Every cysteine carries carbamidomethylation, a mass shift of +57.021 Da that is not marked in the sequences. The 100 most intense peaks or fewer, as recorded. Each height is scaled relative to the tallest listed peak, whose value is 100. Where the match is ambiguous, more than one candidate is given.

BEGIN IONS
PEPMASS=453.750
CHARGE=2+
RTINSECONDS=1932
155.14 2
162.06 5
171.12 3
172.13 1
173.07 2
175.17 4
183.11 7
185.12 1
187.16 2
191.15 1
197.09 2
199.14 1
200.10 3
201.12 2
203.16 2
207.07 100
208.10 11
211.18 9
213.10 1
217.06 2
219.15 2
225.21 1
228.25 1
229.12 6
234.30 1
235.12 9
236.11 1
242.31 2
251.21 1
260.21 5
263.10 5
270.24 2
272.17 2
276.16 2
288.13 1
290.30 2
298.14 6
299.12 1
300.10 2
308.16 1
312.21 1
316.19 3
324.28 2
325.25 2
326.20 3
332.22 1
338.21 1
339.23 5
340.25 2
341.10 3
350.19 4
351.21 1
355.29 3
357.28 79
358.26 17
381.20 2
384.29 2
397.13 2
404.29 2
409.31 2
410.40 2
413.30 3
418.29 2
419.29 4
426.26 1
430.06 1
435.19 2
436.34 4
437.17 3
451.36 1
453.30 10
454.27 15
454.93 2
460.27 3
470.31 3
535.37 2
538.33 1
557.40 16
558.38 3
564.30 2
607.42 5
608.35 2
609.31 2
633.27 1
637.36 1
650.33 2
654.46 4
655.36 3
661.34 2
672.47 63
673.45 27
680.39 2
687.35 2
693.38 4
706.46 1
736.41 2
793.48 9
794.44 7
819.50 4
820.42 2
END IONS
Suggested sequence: SFDSIPLK (confident, 99%)
Modified residues: none
Formula: C42H67N9O13
Calculated mass: 905.4858 Da
Precursor neutral mass: 905.485 Da
Peaks accounted for:
| m/z | ion |
|---|---|
| 207.07 | a(2) |
| 235.12 | b(2) |
| 260.21 | y(2) |
| 339.23 | y(3)-H2O |
| 350.19 | b(3) |
| 357.28 | y(3) |
| 358.26 | y(3) isotope |
| 470.31 | y(4) |
| 557.40 | y(5) |
| 558.38 | y(5) isotope |
| 654.46 | y(6)-H2O |
| 672.47 | y(6) |
| 673.45 | y(6) isotope |
| 819.50 | y(7) |
| 820.42 | y(7) isotope |

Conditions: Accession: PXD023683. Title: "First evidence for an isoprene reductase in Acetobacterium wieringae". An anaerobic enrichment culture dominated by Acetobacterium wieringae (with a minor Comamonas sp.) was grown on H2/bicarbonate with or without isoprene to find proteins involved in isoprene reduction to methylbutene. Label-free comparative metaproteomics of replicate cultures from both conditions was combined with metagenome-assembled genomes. The proteins underwent trypsin digestion. Acquisition details: instrument Orbitrap Fusion Lumos, fragmentation HCD. Expect fragment mass errors of up to 0.5 m/z.